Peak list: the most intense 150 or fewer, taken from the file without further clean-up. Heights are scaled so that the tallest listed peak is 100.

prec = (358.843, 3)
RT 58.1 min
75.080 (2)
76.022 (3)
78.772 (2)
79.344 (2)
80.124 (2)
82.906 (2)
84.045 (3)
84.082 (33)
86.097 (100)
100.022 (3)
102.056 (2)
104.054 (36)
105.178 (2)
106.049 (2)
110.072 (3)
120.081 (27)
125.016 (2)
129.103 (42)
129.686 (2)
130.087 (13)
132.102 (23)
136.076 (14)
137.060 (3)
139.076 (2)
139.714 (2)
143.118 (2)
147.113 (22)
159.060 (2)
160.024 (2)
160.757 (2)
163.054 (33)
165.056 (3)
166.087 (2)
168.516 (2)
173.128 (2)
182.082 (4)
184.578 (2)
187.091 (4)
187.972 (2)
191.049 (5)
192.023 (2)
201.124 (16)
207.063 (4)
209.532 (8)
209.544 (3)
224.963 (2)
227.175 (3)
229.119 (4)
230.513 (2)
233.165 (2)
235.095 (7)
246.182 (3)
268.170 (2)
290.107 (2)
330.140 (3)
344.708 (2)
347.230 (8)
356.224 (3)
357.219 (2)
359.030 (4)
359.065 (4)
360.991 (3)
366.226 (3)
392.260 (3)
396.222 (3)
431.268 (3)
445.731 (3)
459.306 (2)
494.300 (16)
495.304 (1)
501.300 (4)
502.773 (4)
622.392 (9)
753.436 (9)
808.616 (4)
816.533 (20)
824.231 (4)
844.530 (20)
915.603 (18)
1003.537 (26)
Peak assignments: y1 (147.113) | y2 (246.182) | y3 (347.230) | y4 (494.300) | y5 (622.392) | y6 (753.436) | b2 (191.049) | y1-H2O (129.103) | y1-NH3 (130.087) | a2 (163.054) | Imm-K-NH3 (84.082) | Imm-M (104.054) | Imm-F (120.081) | y4 iso1 (495.304)
First choice: SCMMKFTVK, confident, 99%
Modified residues: none | Formula: C46H79N11O12S3 | Matched intensity: 39% | Bond coverage: 7 of 8 | Protein match: Coatomer subunit gamma-1 (COPG1, Q9Y678) | Protein positions: 725-733 | Order not shown by the fragments: S1-C2

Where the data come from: Sample: Homo sapiens. Peptides analyzed as is, no protease digest. MS/MS acquired on Q Exactive HF.